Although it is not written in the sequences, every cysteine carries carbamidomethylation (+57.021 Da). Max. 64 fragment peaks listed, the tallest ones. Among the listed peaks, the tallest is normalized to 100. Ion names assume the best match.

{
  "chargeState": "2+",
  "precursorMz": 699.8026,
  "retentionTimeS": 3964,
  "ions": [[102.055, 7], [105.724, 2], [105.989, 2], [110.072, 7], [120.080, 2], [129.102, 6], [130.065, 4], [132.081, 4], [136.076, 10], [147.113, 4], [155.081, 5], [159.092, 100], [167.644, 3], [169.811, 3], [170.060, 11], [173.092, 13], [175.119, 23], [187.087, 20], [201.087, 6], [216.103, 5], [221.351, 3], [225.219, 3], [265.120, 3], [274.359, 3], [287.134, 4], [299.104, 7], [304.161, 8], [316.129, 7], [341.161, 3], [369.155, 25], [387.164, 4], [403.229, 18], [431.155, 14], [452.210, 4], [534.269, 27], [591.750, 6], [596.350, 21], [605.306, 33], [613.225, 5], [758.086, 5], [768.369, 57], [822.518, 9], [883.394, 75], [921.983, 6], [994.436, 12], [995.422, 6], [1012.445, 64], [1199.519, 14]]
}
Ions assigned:
- y1 +R, 175.12
- y2 +E, 304.16
- y3 +V, 403.23
- y4 +M, 534.27
- y5 +A, 605.31
- y6 +Y, 768.37
- y7 +D, 883.39
- y8 +E, 1012.45
- b2 +EA, 201.09
- b3 +W, 387.16
- y2-NH3, 287.13
- y8-H2O, 994.44
- b3-H2O, 369.16
- b5-H2O, 613.23
- a1, 102.06
- a2, 173.09
- WE internal, 316.13
- WED internal, 431.16
- immonium Y, 136.08
- immonium W, 159.09
Possible identities:
1) EAWEDYAMVER	0.99
Mods: none | Theoretical neutral mass: 1397.5922 Da | Error: -1.1 ppm | Backbone bonds with an ion: 9 of 10 | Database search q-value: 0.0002 | Protein match: Dynein, axonemal, heavy chain 3, isoform D (Dnah3, Q9VZ77) | Position in protein: 1488-1498 | Protein's organism: Drosophila melanogaster | Observed mass: 1397.591 Da | Stretches of unproven order: E1-A2

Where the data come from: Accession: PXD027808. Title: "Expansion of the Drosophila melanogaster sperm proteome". This sample is of Drosophila melanogaster origin. The sample: strain: w1118; material: sperm from seminal vesicles; time: 7 days old; medium: cornmeal medium. The digesting enzyme was trypsin. Acquired on Q Exactive.